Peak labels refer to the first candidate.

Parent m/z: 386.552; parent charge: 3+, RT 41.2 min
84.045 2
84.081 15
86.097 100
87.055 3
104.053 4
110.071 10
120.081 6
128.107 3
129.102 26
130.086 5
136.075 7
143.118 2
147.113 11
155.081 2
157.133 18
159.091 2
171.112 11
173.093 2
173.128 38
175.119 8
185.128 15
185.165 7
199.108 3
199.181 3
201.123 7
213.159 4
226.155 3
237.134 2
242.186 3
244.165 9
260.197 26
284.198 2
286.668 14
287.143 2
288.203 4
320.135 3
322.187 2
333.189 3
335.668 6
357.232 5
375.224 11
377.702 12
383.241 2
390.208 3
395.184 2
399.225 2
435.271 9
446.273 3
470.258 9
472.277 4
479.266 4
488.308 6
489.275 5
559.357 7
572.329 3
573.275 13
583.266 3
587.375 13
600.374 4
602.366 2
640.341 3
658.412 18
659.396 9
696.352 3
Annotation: 147.113 -> y1 +K, 244.165 -> y2 +P, 472.277 -> y4 +DL, 600.374 -> y5 +K, 357.232 -> y6^2+ +L, 479.266 -> y8^2+ +ED, 201.123 -> b2 +SL, 129.102 -> y1-H2O, 130.086 -> y1-NH3, 226.155 -> y2-H2O, 470.258 -> y8-H2O^2+, 173.128 -> a2, 84.045 -> imm E-H2O, 84.081 -> imm K-NH3, 86.097 -> imm L/I
Sequence: SLEDLKDLPK
Probability correct: 99%
Not ruled out: n/a
Modifications: none; Calculated mass: 1156.6340 Da; Cleavages seen: 6 of 9; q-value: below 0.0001; Observed mass: 1156.634 Da; Residues whose order the peaks leave open: S1-L2, E3-D4, D7-L8

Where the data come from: Species: Maribacter sp. MAR_2009_72. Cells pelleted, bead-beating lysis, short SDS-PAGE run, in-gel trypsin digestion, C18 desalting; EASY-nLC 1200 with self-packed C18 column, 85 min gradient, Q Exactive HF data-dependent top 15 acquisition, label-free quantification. Conditions of this sample: strain: MAR_2009_72 (DSM 29384); material: cells; medium: HaHa_100V with 0.3 g/L casamino acids; treatment: galactose; dose: 2 g/L; time: harvest at OD600 0.25. The proteins underwent trypsin digestion. Spectra were acquired by HCD fragmentation; the instrument was Q Exactive HF.